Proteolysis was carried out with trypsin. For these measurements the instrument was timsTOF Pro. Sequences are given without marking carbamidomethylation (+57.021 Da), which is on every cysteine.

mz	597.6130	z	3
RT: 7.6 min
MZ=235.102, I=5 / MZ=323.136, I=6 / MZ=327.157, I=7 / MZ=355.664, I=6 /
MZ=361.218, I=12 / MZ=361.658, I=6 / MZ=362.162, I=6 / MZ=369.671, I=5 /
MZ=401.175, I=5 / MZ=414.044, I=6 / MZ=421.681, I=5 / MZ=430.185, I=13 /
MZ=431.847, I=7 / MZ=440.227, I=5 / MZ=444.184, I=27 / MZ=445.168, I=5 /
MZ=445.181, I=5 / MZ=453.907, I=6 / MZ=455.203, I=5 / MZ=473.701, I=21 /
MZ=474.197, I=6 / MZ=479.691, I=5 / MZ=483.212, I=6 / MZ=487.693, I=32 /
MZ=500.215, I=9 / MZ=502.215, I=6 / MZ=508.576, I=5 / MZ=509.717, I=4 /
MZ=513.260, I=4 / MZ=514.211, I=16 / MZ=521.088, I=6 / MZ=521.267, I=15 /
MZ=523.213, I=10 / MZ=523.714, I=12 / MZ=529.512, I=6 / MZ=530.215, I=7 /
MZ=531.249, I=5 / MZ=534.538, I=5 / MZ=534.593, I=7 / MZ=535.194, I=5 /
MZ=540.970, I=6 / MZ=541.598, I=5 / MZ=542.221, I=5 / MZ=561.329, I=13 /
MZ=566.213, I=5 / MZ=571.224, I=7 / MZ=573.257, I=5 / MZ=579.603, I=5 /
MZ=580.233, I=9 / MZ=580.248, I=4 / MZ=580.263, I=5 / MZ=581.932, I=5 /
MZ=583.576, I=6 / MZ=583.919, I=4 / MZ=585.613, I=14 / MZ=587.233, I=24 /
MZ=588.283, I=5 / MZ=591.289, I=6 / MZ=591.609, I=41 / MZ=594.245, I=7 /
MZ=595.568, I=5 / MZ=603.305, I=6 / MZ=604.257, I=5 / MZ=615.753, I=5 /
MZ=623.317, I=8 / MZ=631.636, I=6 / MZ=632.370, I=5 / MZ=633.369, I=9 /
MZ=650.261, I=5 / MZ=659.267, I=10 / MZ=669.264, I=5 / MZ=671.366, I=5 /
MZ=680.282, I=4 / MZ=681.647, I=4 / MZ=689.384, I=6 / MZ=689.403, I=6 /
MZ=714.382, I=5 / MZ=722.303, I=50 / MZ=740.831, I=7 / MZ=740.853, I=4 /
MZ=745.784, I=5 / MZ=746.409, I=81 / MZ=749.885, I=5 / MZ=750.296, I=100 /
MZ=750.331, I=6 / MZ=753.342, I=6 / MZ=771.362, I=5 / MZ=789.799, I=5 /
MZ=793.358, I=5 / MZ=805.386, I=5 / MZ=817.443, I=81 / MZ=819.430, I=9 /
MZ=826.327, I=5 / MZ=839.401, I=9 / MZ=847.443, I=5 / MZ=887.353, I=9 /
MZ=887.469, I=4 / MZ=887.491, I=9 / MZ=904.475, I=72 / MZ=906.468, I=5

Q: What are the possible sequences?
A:
* ERDEGYHSAGGASLSVR: almost certain

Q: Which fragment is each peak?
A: 361.218 = y3, 401.175 = b3, 444.184 = b7^2+, 445.181 = internal-GYHS, 487.693 = b8^2+, 514.211 = b9-H2O^2+, 521.267 = y11^2+, 523.213 = b9^2+, 523.714 = b9^2+ isotope, 530.215 = b4, 561.329 = y5, 571.224 = b11-H2O^2+, 580.233 = b11^2+, 587.233 = b5, 591.609 = parent-H2O^3+, 615.753 = b12^2+, 632.370 = y6, 650.261 = b13-H2O^2+, 659.267 = b13^2+, 671.366 = y7-H2O, 689.384 = y7, 722.303 = a6, 746.409 = y8, 750.296 = b6, 750.331 = b15-H2O^2+, 753.342 = y15^2+, 817.443 = y9, 887.353 = b7, 904.475 = y10